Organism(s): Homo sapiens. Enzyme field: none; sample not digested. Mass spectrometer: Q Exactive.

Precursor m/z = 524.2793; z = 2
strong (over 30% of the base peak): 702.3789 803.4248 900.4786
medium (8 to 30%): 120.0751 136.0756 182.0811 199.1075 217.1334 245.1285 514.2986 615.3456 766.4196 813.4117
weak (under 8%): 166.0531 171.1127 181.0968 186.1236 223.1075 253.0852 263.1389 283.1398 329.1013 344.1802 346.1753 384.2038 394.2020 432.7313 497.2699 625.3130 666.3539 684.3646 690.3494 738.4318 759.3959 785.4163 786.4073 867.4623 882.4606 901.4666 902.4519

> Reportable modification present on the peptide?
The answer is no.

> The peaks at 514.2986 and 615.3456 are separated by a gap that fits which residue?
A difference of 101.0470 is observed; it matches threonine (T), residue mass 101.0477.

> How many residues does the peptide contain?
9 residues.

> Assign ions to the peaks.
{"514.30": "y(4)", "615.35": "y(5) +T", "702.38": "y(6) +S", "803.42": "y(7) +T", "900.48": "y(8) +P", "245.13": "b(2) +FP", "346.18": "b(3) +T", "497.27": "y(4)-NH3", "684.36": "y(6)-H2O", "785.42": "y(7)-H2O", "882.46": "y(8)-H2O", "217.13": "a(2)", "171.11": "int PT-CO", "181.10": "int PT-H2O", "199.11": "int PT"}

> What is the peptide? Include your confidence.
#1 FPTSTPREL	firm, 99%

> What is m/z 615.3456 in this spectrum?
m/z 615.3456 is due to y(5), that is, the last 5 residues (TPREL), charge 1+.

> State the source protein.
Bifunctional arginine demethylase and lysyl-hydroxylase JMJD6 (JMJD6, Q6NYC1), residues 209 to 217.

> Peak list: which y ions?
y4, y5, y6, y7 and y8.

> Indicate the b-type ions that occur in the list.
b2 and b3.